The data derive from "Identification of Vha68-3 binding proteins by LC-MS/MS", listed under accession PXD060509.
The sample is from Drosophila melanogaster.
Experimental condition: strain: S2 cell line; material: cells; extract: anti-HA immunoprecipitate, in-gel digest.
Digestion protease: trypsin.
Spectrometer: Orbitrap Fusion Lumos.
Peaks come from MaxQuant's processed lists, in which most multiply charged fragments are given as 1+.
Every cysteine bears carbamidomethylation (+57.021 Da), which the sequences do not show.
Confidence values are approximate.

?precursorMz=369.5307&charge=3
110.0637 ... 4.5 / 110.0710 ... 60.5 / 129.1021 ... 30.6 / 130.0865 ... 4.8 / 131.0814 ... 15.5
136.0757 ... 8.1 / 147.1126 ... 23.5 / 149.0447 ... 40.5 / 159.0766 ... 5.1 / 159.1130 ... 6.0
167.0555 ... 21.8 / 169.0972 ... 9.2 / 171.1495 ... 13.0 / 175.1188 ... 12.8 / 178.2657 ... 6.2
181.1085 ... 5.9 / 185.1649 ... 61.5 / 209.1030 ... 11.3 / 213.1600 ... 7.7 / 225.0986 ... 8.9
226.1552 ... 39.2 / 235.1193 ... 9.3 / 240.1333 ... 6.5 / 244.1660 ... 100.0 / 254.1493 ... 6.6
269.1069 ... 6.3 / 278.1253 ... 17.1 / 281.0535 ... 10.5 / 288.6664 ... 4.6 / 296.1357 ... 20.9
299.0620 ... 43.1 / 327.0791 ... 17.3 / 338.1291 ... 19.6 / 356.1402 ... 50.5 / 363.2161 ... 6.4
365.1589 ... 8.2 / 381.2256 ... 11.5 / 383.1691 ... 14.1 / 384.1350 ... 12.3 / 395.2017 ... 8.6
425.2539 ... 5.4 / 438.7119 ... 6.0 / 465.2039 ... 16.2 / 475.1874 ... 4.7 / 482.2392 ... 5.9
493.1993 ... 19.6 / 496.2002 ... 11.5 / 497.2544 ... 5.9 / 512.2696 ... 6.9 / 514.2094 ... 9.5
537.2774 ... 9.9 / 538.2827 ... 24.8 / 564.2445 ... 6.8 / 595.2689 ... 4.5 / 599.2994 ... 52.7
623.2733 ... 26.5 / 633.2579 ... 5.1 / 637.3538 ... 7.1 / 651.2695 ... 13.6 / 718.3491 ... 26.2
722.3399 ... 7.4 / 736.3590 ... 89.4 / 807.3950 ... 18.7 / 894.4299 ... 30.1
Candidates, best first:
1. LVSAHSMHPK, 99%
Mods: none
Theoretical neutral mass: 1105.5702 Da
Mass error: +0.0 ppm
Matched intensity: 67%
Bond coverage: 9 of 9
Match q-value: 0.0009
Residues whose order the peaks leave open: none
Ion assignments: 110.07 is immonium H | 129.10 is y1-H2O | 130.09 is y1-NH3 | 131.08 is int. SA-CO | 147.11 is y1 | 159.08 is int. SA | 181.11 is int. AH-CO | 185.16 is a2 | 209.10 is int. AH | 213.16 is b2 | 225.10 is int. HS | 226.16 is y2-H2O | 235.12 is int. HP | 244.17 is y2 | 269.11 is int. MH | 278.13 is int. SAH-H2O | 296.14 is int. SAH | 338.13 is int. HSM-H2O | 356.14 is int. HSM | 363.22 is y3-H2O | 381.23 is y3 | 383.17 is int. SAHS | 395.20 is y7-H2O^2 | 438.71 is y8-H2O^2 | 493.20 is int. HSMH | 497.25 is y9^2 | 512.27 is y4 | 599.30 is y5 | 718.35 is y6-H2O | 736.36 is y6 | 807.40 is y7 | 894.43 is y8